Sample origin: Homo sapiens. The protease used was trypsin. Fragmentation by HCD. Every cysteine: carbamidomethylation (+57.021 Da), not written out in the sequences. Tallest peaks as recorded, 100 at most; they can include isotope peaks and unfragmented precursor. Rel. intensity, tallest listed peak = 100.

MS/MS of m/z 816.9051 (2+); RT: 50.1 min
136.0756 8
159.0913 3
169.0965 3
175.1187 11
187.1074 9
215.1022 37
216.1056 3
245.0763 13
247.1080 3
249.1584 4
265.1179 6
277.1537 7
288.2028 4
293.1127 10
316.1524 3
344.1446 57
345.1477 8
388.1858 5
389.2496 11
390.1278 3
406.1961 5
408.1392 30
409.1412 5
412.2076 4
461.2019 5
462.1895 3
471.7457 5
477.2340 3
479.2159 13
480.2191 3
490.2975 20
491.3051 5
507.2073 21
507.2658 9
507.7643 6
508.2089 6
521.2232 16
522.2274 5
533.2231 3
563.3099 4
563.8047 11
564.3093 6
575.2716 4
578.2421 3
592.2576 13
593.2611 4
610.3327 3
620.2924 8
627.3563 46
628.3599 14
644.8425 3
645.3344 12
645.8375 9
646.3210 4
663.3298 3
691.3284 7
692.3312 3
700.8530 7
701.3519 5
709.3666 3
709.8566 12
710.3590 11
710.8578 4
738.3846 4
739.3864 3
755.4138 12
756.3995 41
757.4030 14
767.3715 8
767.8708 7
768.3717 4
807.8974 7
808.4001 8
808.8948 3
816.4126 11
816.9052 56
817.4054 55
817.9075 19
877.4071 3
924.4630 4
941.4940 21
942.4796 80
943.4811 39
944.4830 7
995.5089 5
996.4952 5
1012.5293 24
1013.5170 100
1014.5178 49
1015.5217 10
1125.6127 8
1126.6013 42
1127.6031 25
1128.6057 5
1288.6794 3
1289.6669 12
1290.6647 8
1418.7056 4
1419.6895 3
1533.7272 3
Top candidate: VDEYLAWQ[+0.9840]HTTLR - 99%
Mods: deamidation on Q8
Intensity explained: 89%
Bond coverage: 12 of 12
Species: Homo sapiens
Observed mass: 1631.796 Da
Stretches of unproven order: none
What each peak is:
| m/z | ion |
|---|---|
| 175.1187 | y1+ +R |
| 288.2028 | y2+ +L |
| 389.2496 | y3+ +T |
| 490.2975 | y4+ +T |
| 627.3563 | y5+ +H |
| 756.3995 | y6+ +Q[+0.9840] |
| 942.4796 | y7+ +W |
| 471.7457 | y7++ |
| 1013.5170 | y8+ +A |
| 507.2658 | y8++ |
| 1126.6013 | y9+ +L |
| 563.8047 | y9++ |
| 1289.6669 | y10+ +Y |
| 645.3344 | y10++ |
| 1418.7056 | y11+ +E |
| 709.8566 | y11++ |
| 1533.7272 | y12+ +D |
| 767.3715 | y12++ |
| 215.1022 | b2+ +VD |
| 344.1446 | b3+ +E |
| 507.2073 | b4+ +Y |
| 620.2924 | b5+ +L |
| 691.3284 | b6+ +A |
| 877.4071 | b7+ +W |
| 610.3327 | y5-NH3+ |
| 738.3846 | y6-H2O+ |
| 924.4630 | y7-H2O+ |
| 995.5089 | y8-H2O+ |
| 996.4952 | y8-NH3+ |
| 700.8530 | y11-H2O++ |
| 187.1074 | a2+ |
| 316.1524 | a3+ |
| 479.2159 | a4+ |
| 663.3298 | a6+ |
| 807.8974 | parent-H2O++ |
| 816.9052 | parent++ |
| 245.0763 | int DE |
| 249.1584 | int YL-CO |
| 265.1179 | int EY-CO |
| 277.1537 | int YL |
| 293.1127 | int EY |
| 388.1858 | int EYL-H2O |
| 390.1278 | int DEY-H2O |
| 406.1961 | int EYL |
| 408.1392 | int DEY |
| 477.2340 | int EYLA |
| 521.2232 | int DEYL |
| 136.0756 | immonium Y |
| 159.0913 | immonium W |
| 216.1056 | b2+ isotope |
| 345.1477 | b3+ isotope |
| 409.1412 | int DEY isotope |
| 480.2191 | a4+ isotope |
| 491.3051 | y4+ isotope |
| 507.7643 | y8++ isotope |
| 508.2089 | b4+ isotope |
| 522.2274 | int DEYL isotope |
| 564.3093 | y9++ isotope |
| 628.3599 | y5+ isotope |
| 645.8375 | y10++ isotope |
| 692.3312 | b6+ isotope |
| 701.3519 | y11-H2O++ isotope |
| 710.3590 | y11++ isotope |
| 710.8578 | y11++ 2nd isotope |
| 739.3864 | y6-H2O+ isotope |
| 757.4030 | y6+ isotope |
| 767.8708 | y12++ isotope |
| 768.3717 | y12++ 2nd isotope |
| 808.4001 | parent-H2O++ isotope |
| 808.8948 | parent-H2O++ 2nd isotope |
| 817.4054 | parent++ isotope |
| 817.9075 | parent++ 2nd isotope |
| 943.4811 | y7+ isotope |
| 944.4830 | y7+ 2nd isotope |
| 1014.5178 | y8+ isotope |
| 1015.5217 | y8+ 2nd isotope |
| 1127.6031 | y9+ isotope |
| 1128.6057 | y9+ 2nd isotope |
| 1290.6647 | y10+ isotope |